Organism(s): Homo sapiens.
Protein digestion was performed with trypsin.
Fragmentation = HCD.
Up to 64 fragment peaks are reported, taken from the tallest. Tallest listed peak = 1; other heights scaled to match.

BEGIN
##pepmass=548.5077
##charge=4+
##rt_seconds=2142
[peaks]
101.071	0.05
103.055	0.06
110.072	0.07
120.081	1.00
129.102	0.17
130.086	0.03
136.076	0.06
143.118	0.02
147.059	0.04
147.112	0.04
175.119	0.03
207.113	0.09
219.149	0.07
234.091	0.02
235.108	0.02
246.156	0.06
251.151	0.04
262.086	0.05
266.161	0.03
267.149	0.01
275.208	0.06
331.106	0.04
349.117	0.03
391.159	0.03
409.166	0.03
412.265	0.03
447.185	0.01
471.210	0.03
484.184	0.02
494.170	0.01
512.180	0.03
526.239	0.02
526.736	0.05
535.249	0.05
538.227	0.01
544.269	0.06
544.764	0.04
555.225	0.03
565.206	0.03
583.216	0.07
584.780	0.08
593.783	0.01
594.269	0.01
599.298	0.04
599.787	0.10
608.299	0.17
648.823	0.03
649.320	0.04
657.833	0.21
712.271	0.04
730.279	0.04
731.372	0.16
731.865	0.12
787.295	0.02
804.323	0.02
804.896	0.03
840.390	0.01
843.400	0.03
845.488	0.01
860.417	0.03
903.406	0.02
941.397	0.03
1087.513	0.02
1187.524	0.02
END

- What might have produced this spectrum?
  [Carbamyl]-MSSYAFFVQTC[Carbamidomethyl]REEHKK, firm

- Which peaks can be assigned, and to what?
  immonium F: 120.081
y10++: 657.833
y9++: 608.299
y1-H2O: 129.102
y11++: 731.372
y9-NH3++: 599.787
internal-YA-CO: 207.113
immonium H: 110.072
b5: 583.216
immonium Y: 136.076
y8++: 544.269
y2: 275.208
immonium Q: 101.071
b2: 262.086
y1: 147.112
y9-H2O++: 599.298
b6-H2O: 712.271
a1: 147.059
b6: 730.279
b3-H2O: 331.106
y10-NH3++: 649.320
y12++: 804.896
y3: 412.265
y10-H2O++: 648.823
y1-NH3: 130.086
b3: 349.117
a5: 555.225
internal-HK: 266.161
b5-H2O: 565.206
b4: 512.180
internal-YA: 235.108
a2: 234.091
a4: 484.184
b10-H2O: 1187.524
b4-H2O: 494.170

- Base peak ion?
  That peak, m/z 120.081, is immonium F: the immonium ion of phenylalanine.

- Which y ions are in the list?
  y1, y2, y3, y8, y9, y10, y11 and y12.

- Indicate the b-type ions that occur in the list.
  b2, b3, b4, b5 and b6.

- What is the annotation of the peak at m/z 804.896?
  At m/z 804.896 the ion is y12++, which denotes the last 12 residues (FFVQTCREEHKK), charge 2+.